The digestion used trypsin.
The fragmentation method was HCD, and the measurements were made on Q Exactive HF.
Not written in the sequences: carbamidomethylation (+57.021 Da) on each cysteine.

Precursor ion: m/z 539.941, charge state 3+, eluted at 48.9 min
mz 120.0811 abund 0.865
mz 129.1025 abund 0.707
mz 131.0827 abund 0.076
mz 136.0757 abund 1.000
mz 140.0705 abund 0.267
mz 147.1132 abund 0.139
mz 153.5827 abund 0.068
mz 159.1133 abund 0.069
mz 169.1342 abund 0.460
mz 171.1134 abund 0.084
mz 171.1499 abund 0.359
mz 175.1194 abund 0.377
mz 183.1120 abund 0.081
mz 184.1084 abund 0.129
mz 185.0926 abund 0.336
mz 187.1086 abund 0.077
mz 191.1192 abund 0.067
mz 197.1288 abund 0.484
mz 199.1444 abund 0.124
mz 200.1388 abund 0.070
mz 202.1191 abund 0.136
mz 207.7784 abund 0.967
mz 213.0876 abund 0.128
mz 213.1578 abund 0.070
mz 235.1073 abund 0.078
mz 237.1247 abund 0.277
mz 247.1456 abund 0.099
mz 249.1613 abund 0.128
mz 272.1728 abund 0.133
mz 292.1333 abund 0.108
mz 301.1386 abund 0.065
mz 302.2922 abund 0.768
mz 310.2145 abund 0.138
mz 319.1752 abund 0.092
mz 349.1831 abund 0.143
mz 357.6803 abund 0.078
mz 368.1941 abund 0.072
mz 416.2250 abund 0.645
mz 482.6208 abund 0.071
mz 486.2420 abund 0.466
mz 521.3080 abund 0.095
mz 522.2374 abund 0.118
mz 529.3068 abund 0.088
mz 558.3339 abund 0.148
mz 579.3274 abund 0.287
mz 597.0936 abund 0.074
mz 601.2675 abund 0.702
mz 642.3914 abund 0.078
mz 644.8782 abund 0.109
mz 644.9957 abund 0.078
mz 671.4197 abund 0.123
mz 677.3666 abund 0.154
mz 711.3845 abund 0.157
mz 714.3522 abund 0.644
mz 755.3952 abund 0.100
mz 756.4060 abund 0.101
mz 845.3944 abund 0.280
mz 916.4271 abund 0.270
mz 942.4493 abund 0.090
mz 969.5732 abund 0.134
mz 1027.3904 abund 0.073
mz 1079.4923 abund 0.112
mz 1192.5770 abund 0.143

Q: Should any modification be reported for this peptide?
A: Modifications to report: none.

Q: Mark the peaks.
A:
- 349.1831: y(3)
- 486.2420: y(4)
- 601.2675: y(5)
- 301.1386: y(5)^2
- 714.3522: y(6)
- 357.6803: y(6)^2
- 845.3944: y(7)
- 916.4271: y(8)
- 1079.4923: y(9)
- 1192.5770: y(10)
- 292.1333: y(5)-H2O^2
- 213.0876: b(2)-NH3
- 521.3080: b(5)-H2O
- 202.1191: a(2)
- 310.2145: int(PVL)
- 136.0757: imm Y

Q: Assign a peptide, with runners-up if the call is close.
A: QTPVLYAMLDHSRS, 99%

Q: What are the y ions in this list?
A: y3, y4, y5, y6, y7, y8, y9 and y10.